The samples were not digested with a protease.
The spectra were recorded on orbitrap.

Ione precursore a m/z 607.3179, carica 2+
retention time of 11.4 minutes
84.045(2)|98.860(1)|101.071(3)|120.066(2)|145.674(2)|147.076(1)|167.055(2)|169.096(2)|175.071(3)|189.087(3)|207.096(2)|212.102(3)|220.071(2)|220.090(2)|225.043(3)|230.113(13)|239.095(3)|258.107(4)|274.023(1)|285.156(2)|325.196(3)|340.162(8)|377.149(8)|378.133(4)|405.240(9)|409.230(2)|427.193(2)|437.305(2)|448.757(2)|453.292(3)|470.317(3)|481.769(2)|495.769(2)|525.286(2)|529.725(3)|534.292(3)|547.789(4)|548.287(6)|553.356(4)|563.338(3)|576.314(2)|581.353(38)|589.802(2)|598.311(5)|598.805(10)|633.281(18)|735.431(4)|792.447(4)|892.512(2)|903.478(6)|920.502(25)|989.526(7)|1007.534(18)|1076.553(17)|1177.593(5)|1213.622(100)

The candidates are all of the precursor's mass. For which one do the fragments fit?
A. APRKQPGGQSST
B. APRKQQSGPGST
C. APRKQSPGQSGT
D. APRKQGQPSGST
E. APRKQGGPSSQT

A fits best. Counting the matched b and y ions gives 12 for A, 9 for B, 7 for C, 9 for D and 8 for E.

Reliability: very high
Labelled peaks:
y1+	120.066
y2+	207.096
y7+	633.281
b2+	169.096
b3+	325.196
b4+	453.292
b5+	581.353
b7+	735.431
b8+	792.447
b9+	920.502
b10+	1007.534
b11++	547.789
y2-H2O+	189.087
b5-H2O+	563.338
b9-NH3+	903.478
b10-H2O+	989.526
b11-H2O+	1076.553
a5+	553.356
a9+	892.512
prec-H2O++	598.311
prec-NH3++	598.805
prec+	1213.622
internal SS-CO	147.076
internal SS	175.071
internal PGG	212.102
internal QPGG	340.162
internal PGGQS	427.193
imm. Q-NH3	84.045
imm. Q	101.071